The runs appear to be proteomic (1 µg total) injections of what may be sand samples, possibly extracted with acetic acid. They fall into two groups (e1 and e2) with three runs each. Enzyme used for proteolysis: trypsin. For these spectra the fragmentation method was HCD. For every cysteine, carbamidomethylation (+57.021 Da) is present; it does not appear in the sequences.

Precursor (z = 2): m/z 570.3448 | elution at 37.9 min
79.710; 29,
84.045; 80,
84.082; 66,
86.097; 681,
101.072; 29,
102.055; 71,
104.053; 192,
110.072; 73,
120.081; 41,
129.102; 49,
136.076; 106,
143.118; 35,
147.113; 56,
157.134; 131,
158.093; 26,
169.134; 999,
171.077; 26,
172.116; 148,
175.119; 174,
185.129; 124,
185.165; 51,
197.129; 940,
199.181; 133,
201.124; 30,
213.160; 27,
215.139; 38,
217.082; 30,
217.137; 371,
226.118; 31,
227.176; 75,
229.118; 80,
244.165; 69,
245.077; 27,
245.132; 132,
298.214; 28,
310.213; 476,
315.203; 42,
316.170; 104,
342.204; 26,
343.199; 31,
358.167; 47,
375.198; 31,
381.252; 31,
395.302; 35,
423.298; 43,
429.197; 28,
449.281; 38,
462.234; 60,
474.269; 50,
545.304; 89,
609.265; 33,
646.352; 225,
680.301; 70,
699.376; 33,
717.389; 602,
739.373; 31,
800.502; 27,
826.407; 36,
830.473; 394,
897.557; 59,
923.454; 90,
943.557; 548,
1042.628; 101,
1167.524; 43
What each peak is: 175.119 (y1+ +R), 375.198 (y3+ +AE), 474.269 (y4+ +V), 545.304 (y5+ +A), 646.352 (y6+ +T), 717.389 (y7+ +A), 830.473 (y8+ +I), 943.557 (y9+ +L), 1042.628 (y10+ +V), 197.129 (b2+ +PV), 310.213 (b3+ +L), 423.298 (b4+ +I), 158.093 (y1-NH3+), 699.376 (y7-H2O+), 169.134 (a2+), 395.302 (a4+), 157.134 (int IA-CO), 185.129 (int IA), 185.165 (int VL-CO), 199.181 (int LI-CO), 213.160 (int VL), 227.176 (int LI), 298.214 (int LIA), 343.199 (int ATAV), 84.045 (imm E-H2O), 86.097 (imm L/I), 102.055 (imm E)
Putative peptide: PVLIATAVAER
Confidence: 99%
Mods: none; Monoisotopic mass: 1138.6710 Da; Residues the ladder does not order: A9-E10